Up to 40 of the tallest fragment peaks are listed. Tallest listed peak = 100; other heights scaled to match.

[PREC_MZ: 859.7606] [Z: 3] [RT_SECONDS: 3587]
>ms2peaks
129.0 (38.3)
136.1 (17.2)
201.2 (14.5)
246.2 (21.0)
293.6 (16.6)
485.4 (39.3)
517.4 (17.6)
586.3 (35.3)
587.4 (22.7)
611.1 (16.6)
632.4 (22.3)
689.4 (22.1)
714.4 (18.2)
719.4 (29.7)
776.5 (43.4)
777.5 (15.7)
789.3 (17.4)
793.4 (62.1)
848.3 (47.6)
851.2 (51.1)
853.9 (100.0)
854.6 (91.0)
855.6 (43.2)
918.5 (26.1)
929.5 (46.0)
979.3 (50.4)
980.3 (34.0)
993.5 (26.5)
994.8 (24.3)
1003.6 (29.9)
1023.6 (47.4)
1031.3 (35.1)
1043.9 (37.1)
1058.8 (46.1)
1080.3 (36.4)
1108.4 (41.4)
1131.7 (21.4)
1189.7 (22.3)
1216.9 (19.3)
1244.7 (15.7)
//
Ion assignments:
m/z 517.4: y4
m/z 632.4: y5 +D
m/z 1003.6: y8 +EEL
m/z 1131.7: y9 +K
m/z 1244.7: y10 +L
m/z 979.3: y16++
m/z 201.2: b2 +EA
m/z 993.5: b8
m/z 611.1: b10++ +IN
m/z 1031.3: b17++
m/z 129.0: y1-H2O
m/z 793.4: y13++ or y19+++
m/z 853.9: p-H2O+++
m/z 136.1: immonium Y
Shortlist:
* EAYEKDEQINLLKEELDQQNK (highly likely, 90%)
Chemical formula: C110H177N29O42; Monoisotopic mass: 2576.2606 Da; Cleavages seen: 9 of 20; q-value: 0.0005; Neutral mass: 2576.260 Da; Residues the ladder does not order: E1-A2, Y3-K5, D6-Q8, I9-N10, E14-L16, Q18-K21

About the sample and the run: Species sampled: Homo sapiens. Sample conditions: strain: MDA-MB-231; material: cell lysate; treatment: plated on fibrillar type I collagen; time: 90 min on collagen; extract: anti-GFP immunoprecipitation (GFP-Trap), on-bead digest. Proteins were digested with trypsin. The measurements used Orbitrap Fusion as the mass spectrometer and HCD for fragmentation. Expect fragment mass errors of up to 0.5 m/z.